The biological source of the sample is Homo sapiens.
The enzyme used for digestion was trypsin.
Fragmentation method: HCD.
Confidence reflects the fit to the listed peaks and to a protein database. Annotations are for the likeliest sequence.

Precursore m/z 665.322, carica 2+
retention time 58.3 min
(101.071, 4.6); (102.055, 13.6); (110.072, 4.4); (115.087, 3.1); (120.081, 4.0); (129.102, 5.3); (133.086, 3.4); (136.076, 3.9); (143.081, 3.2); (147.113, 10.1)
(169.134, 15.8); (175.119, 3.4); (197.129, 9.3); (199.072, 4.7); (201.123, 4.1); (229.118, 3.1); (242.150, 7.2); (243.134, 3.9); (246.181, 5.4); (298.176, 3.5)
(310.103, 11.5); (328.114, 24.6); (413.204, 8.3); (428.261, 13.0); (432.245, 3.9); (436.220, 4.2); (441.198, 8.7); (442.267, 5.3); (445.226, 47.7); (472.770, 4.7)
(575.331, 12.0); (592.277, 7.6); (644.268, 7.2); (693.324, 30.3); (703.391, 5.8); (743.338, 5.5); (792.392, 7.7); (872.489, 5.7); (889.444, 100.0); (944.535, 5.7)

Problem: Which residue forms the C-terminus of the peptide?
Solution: Lysine (K)

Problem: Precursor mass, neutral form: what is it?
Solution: 1328.629 Da, found by subtracting 1.00728 from the m/z and multiplying the difference by 2.

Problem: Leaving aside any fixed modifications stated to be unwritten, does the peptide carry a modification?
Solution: Modified: yes (cyclisation to pyroglutamate on the N-terminus and carbamidomethylation on C8).

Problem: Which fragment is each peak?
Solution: 147.113 (y1), 246.181 (y2), 432.245 (y4), 592.277 (y5), 693.324 (y6), 792.392 (y7), 889.444 (y8), 445.226 (y8++), 199.072 (b2), 328.114 (b3), 441.198 (b4), 129.102 (y1-H2O), 436.220 (y8-H2O++), 310.103 (b3-H2O), 413.204 (a4), 169.134 (internal-PV-CO), 197.129 (internal-PV), 201.123 (internal-VT), 229.118 (internal-EV), 243.134 (internal-EL), 298.176 (internal-PVT), 644.268 (internal-PVTC(cam)GE), 101.071 (immonium Q), 102.055 (immonium E)

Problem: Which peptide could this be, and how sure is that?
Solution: (pyro)-QSELPVTC(cam)GEVK (confidence 99%)

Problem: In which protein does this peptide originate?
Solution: Nuclear autoantigen Sp-100 (SP100, P23497), residues 602 to 613.

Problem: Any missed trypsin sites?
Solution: No site was missed.

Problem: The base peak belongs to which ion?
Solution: The peak at m/z 889.444 is y8: the last 8 residues (PVTCGEVK), charge 1+.

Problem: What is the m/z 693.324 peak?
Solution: Ion: y6. m/z: 693.324. Corresponds to the last 6 residues (TCGEVK), charge 1+.